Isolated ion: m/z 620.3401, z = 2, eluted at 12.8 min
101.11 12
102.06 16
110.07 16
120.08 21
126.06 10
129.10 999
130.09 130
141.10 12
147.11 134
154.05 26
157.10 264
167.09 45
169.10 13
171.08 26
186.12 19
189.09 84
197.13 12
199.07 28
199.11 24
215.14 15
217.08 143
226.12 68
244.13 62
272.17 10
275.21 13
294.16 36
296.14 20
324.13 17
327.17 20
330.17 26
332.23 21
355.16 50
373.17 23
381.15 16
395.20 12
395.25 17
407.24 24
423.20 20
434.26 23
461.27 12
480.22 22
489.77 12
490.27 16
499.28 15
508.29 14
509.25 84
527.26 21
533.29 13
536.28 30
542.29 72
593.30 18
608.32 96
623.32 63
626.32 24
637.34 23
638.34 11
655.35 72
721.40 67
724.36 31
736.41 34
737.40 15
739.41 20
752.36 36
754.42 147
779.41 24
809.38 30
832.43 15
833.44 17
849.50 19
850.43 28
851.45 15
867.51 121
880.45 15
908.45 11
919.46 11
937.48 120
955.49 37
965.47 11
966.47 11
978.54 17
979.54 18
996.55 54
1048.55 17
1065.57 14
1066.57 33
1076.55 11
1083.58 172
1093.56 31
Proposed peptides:
1. GVSEIVH[Carbamidomethyl]EGKK: very likely
Formula: C53H90N16O18
Precursor error: +3.0 ppm
Share of listed intensity explained: 78%
Organism: Mus musculus
Residues whose order the peaks leave open: G1-V2
Interpreted peaks: 147.11 = y1 +K | 275.21 = y2 +K | 332.23 = y3 +G | 461.27 = y4 +E | 655.35 = y5 +H[Carbamidomethyl] | 754.42 = y6 +V | 867.51 = y7 +I | 434.26 = y7++ | 996.55 = y8 +E | 1083.58 = y9 +S | 542.29 = y9++ | 157.10 = b2 +GV | 244.13 = b3 +S | 373.17 = b4 +E | 779.41 = b7 +IVH[Carbamidomethyl] | 908.45 = b8 +E | 965.47 = b9 +G | 1093.56 = b10 +K | 130.09 = y1-NH3 | 637.34 = y5-H2O | 736.41 = y6-H2O | 849.50 = y7-H2O | 978.54 = y8-H2O | 489.77 = y8-H2O++ | 1065.57 = y9-H2O | 533.29 = y9-H2O++ | 226.12 = b3-H2O | 355.16 = b4-H2O | 129.10 = a2 | 880.45 = a8 | 937.48 = a9 | 186.12 = internal GK | 189.09 = internal SE-CO | 199.07 = internal SE-H2O | 217.08 = internal SE | 294.16 = internal VH[Carbamidomethyl] | 296.14 = internal H[Carbamidomethyl]E-CO | 324.13 = internal H[Carbamidomethyl]E | 330.17 = internal SEI | 381.15 = internal H[Carbamidomethyl]EG | 407.24 = internal IVH[Carbamidomethyl] | 423.20 = internal VH[Carbamidomethyl]E | 480.22 = internal VH[Carbamidomethyl]EG | 509.25 = internal H[Carbamidomethyl]EGK | 536.28 = internal EIVH[Carbamidomethyl] | 101.11 = imm K | 102.06 = imm E | 110.07 = imm H | 966.47 = b9 iso1

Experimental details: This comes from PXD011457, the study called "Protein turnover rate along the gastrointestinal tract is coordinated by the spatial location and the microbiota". The biological material was derived from Mus musculus. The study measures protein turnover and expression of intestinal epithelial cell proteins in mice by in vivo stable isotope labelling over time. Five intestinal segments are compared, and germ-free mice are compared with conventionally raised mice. Protein digestion was performed with trypsin. Fragmented by HCD.